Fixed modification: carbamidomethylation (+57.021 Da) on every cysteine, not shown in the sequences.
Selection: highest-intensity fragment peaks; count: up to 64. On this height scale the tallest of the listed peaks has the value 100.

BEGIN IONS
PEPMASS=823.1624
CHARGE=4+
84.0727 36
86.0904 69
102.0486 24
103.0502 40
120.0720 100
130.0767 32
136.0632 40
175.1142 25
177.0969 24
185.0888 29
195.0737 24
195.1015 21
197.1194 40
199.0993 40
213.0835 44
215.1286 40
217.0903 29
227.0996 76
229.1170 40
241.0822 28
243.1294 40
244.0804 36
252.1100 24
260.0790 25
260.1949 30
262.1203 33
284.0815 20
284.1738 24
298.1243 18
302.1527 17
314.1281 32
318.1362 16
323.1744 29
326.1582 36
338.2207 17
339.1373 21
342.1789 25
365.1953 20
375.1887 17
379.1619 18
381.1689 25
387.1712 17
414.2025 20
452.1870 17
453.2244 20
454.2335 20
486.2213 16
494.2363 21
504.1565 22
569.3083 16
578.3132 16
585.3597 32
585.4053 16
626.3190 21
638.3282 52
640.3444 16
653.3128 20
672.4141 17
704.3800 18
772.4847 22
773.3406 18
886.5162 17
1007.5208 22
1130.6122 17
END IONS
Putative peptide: EILDQGMESDGFIFNLGHGVFPDVSPEVLK 0.60
Neutral mass: 3288.620 Da
Assignments:
b_2: 243.1294
y_2: 260.1949
y_5-H2O²⁺: 284.1738
y_5: 585.3597
y_10: 1130.6122

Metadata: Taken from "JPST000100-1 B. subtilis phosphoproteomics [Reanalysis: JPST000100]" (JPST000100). Sample source (organism): Bacillus subtilis. Experimental condition: extract: phosphopeptide enrichment. The digesting enzyme was trypsin. Spectrometer: TripleTOF 5600.